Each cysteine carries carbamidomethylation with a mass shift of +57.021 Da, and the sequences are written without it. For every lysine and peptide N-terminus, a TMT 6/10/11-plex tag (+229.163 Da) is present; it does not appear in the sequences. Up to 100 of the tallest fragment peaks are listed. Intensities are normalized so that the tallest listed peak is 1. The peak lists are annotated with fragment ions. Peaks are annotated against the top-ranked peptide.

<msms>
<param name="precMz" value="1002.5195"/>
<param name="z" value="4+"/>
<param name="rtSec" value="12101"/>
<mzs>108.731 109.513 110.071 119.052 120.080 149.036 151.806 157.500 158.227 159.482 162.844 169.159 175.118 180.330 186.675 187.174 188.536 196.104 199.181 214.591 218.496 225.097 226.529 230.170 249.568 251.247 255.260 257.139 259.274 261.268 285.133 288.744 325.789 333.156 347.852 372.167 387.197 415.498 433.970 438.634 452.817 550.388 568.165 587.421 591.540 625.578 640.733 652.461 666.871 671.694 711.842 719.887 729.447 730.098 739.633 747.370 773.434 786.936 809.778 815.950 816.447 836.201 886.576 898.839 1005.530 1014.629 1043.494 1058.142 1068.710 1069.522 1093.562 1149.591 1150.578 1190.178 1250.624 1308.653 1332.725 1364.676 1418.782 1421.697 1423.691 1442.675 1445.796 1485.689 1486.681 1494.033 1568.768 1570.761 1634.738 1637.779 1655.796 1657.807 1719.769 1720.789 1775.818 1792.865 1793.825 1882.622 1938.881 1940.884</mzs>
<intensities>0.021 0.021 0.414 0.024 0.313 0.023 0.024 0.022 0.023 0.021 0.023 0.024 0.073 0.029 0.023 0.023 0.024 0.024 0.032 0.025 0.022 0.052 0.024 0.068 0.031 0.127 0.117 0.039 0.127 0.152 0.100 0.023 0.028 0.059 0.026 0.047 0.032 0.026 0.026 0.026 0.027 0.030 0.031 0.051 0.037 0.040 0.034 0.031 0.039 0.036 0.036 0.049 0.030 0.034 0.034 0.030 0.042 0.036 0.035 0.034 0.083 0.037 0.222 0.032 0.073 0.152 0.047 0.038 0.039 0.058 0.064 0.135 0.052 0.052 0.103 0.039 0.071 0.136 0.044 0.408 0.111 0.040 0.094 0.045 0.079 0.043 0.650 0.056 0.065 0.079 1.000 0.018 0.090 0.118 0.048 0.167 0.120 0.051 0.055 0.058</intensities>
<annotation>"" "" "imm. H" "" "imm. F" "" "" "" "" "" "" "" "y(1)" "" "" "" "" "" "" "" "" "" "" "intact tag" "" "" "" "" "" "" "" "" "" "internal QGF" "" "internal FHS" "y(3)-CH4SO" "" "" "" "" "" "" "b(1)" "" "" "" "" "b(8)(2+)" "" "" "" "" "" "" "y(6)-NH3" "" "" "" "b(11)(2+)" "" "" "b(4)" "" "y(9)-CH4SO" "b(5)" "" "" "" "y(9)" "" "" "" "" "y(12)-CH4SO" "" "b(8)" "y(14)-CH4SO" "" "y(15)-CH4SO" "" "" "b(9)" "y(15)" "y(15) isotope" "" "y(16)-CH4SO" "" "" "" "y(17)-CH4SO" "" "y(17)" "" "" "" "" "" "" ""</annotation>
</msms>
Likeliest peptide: KLADQCTGLQGFLIFHSFGGGTGSGFTSLLM[Oxidation]ER, 0.90
Calculated mass: 4006.0487 Da; Mass error: +0.1 ppm; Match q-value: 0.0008; Observed mass: 4006.049 Da; Residues whose order the peaks leave open: L2-D4, C6-G8, Q10-G11, F12-H16, S17-F18, G19-S24, G25-E32

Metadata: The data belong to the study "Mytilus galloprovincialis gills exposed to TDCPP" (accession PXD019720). Organism: Mytilus galloprovincialis. Experimental condition: run type: fraction series; material: gills; mixed conditions: control, solvent control (acetone) and TDCPP 10 µg/L at 7 and 28 days; extract: high pH reversed-phase peptide fraction; fraction: fraction 8. The peptides come from proteins digested with trypsin. The data come from LTQ Orbitrap Elite.